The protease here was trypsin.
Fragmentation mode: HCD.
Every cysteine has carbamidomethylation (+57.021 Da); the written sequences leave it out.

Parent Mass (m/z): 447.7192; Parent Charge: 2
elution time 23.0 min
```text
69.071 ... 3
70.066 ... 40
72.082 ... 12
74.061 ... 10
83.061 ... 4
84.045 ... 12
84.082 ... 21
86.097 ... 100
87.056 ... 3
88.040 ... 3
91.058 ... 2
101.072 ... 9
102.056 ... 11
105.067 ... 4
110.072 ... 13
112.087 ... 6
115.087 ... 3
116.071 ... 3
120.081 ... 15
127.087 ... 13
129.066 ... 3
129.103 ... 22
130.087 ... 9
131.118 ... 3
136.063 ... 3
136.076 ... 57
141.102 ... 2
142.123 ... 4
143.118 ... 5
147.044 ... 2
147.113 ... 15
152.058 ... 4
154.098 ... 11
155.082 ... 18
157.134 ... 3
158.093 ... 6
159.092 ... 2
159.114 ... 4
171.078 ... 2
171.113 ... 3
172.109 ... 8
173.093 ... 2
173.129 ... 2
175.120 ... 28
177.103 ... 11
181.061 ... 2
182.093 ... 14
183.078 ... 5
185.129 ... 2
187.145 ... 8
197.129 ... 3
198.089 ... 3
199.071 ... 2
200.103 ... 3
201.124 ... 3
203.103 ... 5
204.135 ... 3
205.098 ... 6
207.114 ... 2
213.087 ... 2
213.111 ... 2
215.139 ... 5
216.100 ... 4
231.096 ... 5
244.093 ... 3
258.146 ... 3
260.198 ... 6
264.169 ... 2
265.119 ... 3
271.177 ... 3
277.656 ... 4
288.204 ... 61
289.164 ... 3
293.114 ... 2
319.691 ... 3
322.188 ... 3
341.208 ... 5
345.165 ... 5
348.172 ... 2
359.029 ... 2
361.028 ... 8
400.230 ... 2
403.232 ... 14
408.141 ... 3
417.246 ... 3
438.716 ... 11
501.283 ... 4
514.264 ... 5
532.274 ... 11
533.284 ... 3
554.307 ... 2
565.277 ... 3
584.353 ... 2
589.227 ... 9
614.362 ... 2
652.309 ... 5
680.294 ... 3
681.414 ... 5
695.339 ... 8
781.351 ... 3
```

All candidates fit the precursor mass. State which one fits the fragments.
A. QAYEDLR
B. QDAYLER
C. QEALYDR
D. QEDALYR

QAYEDLR, candidate A.

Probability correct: 90%
Close rivals: QAYEDIR (5%)
What each peak is, taking the likeliest candidate: 175.120 [y1]; 288.204 [y2]; 403.232 [y3]; 532.274 [y4]; 695.339 [y5]; 348.172 [y5^2]; 200.103 [b2]; 158.093 [y1-NH3]; 271.177 [y2-NH3]; 514.264 [y4-H2O]; 182.093 [b2-H2O]; 183.078 [b2-NH3]; 589.227 [b5-H2O]; 101.072 [a1]; 172.109 [a2]; 438.716 [parent-H2O^2]; 265.119 [int. YE-CO]; 293.114 [int. YE]; 408.141 [int. YED]; 84.045 [imm E-H2O]; 86.097 [imm L/I]; 88.040 [imm D]; 102.056 [imm E]; 112.087 [imm R-NH3]; 136.076 [imm Y]